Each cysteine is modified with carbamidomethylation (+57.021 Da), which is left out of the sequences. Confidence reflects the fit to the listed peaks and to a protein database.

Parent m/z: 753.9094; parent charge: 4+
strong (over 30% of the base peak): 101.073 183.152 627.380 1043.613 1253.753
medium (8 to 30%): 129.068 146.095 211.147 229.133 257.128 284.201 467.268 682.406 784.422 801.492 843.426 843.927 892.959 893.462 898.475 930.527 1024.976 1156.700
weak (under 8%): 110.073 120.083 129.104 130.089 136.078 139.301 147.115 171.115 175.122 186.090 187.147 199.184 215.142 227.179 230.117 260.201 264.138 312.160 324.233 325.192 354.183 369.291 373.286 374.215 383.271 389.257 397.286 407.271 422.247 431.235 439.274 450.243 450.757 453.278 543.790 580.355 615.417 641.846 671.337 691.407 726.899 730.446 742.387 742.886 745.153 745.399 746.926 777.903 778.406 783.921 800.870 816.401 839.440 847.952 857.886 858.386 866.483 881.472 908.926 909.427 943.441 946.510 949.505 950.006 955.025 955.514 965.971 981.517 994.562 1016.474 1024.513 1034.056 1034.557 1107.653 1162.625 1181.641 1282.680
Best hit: QYGGKDALLSALTQNGITSIDAYKDTLR - very likely
Formula: C131H214N36O45
Monoisotopic mass: 3011.5564 Da
Precursor mass error: +17.3 ppm
Species: Brochothrix thermosphacta
Order not shown by the fragments: Q1-L9, S10-A11, G16-I17, S19-I20, A22-D25, T26-L27
Peak labels: 175.122 is y1, 389.257 is y3, 866.483 is y7, 981.517 is y8, 1181.641 is y10, 1282.680 is y11, 641.846 is y11++, 726.899 is y13++, 783.921 is y14++, 847.952 is y15++, 898.475 is y16++, 955.025 is y17++, 1034.056 is y19++, 946.510 is b9, 839.440 is y15-NH3++, 816.401 is b8-NH3, 543.790 is b11-H2O++, 101.073 is a1, 264.138 is a2, 136.078 is imm. Y, 784.422 is y14++ isotope

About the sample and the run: Protease: trypsin. Acquisition details: instrument Q Exactive HF-X, fragmentation HCD.